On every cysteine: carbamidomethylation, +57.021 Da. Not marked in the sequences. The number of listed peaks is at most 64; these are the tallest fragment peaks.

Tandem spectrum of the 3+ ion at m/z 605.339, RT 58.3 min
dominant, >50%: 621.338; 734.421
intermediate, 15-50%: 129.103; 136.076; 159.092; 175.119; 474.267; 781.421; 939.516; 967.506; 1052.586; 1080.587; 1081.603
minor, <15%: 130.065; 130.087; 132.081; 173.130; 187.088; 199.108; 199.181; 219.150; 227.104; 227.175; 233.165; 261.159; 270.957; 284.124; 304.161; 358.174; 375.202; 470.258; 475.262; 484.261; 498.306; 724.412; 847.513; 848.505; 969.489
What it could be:
  IREVPEGWLIFVAER (prob. 0.99)
Mods: none; Molecular formula: C85H132N22O22; Calculated monoisotopic mass: 1812.9887 Da; Backbone bonds with an ion: 10 of 14; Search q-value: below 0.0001; Neutral mass: 1812.995 Da
Fragment annotation: 159.09: W immonium; 175.12: y1; 199.11: internal-PE-CO; 199.18: internal-LI-CO; 227.10: internal-PE; 227.18: internal-LI; 233.17: internal-IF-CO; 261.16: internal-IF; 284.12: internal-PEG; 304.16: y2; 358.17: y3-NH3; 375.20: y3; 474.27: y4; 484.26: b8++; 498.31: b4; 621.34: y5; 724.41: b6; 734.42: y6; 781.42: b7; 847.51: y7; 967.51: b8; 1052.59: a9; 1080.59: b9

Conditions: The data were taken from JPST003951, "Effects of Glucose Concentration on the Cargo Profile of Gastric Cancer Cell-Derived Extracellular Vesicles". The sample originates from Mus musculus. Recorded for this sample: strain: GAN-KP gastric cancer cells; material: extracellular vesicles from conditioned medium. Proteins were cut into peptides with trypsin. Source instrument: Q Exactive.